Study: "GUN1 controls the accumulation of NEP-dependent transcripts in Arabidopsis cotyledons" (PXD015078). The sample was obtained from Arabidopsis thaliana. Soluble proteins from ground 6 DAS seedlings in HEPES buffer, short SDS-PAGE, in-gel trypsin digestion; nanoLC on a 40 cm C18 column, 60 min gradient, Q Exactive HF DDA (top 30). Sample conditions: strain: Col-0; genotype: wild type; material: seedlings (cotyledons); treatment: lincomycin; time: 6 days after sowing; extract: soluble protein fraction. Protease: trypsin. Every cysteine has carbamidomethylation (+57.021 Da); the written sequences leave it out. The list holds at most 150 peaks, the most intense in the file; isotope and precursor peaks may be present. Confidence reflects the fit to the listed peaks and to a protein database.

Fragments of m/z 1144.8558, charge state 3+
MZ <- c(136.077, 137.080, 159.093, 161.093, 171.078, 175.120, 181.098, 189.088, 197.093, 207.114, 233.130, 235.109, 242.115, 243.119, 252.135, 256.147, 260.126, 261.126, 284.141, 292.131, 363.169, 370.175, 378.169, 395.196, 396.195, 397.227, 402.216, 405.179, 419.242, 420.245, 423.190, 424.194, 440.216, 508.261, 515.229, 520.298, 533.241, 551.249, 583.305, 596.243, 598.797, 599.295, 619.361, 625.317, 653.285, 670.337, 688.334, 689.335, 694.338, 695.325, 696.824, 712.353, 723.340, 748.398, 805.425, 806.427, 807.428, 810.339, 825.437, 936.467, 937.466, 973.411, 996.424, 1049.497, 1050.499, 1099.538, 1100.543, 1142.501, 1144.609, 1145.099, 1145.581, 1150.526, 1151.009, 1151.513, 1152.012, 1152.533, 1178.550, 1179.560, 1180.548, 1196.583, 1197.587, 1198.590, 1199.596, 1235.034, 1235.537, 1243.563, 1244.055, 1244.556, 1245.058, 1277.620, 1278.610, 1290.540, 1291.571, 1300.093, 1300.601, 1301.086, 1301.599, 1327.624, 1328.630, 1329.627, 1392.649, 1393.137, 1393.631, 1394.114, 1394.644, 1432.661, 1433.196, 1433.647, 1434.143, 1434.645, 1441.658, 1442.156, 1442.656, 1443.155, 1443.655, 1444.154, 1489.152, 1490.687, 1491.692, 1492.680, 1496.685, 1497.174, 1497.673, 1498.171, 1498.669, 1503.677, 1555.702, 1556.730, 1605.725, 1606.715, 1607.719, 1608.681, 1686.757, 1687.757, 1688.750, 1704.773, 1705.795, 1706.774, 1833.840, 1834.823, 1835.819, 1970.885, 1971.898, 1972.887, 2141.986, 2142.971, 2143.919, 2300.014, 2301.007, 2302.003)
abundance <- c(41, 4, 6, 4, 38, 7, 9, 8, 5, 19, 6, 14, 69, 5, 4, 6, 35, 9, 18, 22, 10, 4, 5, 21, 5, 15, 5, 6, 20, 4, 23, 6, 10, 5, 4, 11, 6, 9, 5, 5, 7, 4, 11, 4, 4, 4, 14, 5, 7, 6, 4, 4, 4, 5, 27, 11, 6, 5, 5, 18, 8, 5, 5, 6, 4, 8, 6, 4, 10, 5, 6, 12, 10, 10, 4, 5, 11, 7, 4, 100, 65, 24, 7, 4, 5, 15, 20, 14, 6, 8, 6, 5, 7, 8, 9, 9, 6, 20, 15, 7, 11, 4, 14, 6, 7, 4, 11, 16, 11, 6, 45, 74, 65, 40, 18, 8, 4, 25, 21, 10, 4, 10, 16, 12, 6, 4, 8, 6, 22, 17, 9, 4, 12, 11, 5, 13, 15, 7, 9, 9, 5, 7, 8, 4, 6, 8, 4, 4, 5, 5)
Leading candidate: STAYQPWLWSAGNHEVDYMPYMGEVTPFR
Chance of being right: 0.99
Monoisotopic mass: 3431.5380 Da
Bond coverage: 22 of 28
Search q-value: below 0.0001
Precursor neutral mass: 3431.546 Da
Stretches of unproven order: S1-T2, P6-W7, S10-N13, P27-F28
Labelled peaks:
y1 175.120
y3 419.242
y4 520.298
y5 619.361
y6 748.398
y7 805.425
y8 936.467
y9 1099.538
y10 1196.583
y10²⁺ 598.797
y11 1327.624
y12 1490.687
y13 1605.725
y14 1704.773
y15 1833.840
y16 1970.885
y20 2300.014
y20²⁺ 1150.526
y21²⁺ 1243.563
y22²⁺ 1300.093
y24²⁺ 1441.658
b2 189.088
b3 260.126
b4 423.190
b5 551.249
y3-NH3 402.216
y4-NH3²⁺ 252.135
y14-H2O 1686.757
y21-NH3²⁺ 1235.034
y22-NH3²⁺ 1291.571
y24-H2O²⁺ 1432.661
y25-H2O²⁺ 1496.685
y25-NH3²⁺ 1497.174
b2-H2O 171.078
b3-H2O 242.115
b4-H2O 405.179
b5-H2O 533.241
a2 161.093
a4 395.196
internal AY-CO 207.114
internal PY-CO 233.130
internal AY 235.109
internal PW-CO 256.147
internal PY 261.126
internal PW 284.141
internal YQ 292.131
internal AYQ 363.169
internal VDY 378.169
internal PWL 397.227
internal PWLW 583.305
internal PWLWS 670.337
imm Y 136.077
imm W 159.093
imm Y M+1 137.080
b3-H2O M+1 243.119
y3 M+1 420.245
b4 M+1 424.194
y10²⁺ M+1 599.295
y7 M+1 806.427
y7 M+2 807.428
y8 M+1 937.466
y9 M+1 1100.543
y10 M+1 1197.587
y10 M+2 1198.590
y10 M+3 1199.596
y21-NH3²⁺ M+1 1235.537
y21²⁺ M+1 1244.055
y21²⁺ M+2 1244.556
y21²⁺ M+3 1245.058
y22²⁺ M+1 1300.601
y11 M+1 1328.630
y11 M+2 1329.627
y24²⁺ M+1 1442.156
y24²⁺ M+2 1442.656
y24²⁺ M+3 1443.155
y12 M+1 1491.692
y25-NH3²⁺ M+1 1497.673
y25-NH3²⁺ M+2 1498.171
y25-NH3²⁺ M+3 1498.669
y13 M+1 1606.715
y13 M+2 1607.719
y14-H2O M+1 1687.757
y14-H2O M+2 1688.750
y16 M+1 1971.898
y16 M+2 1972.887
y20 M+1 2301.007
y20 M+2 2302.003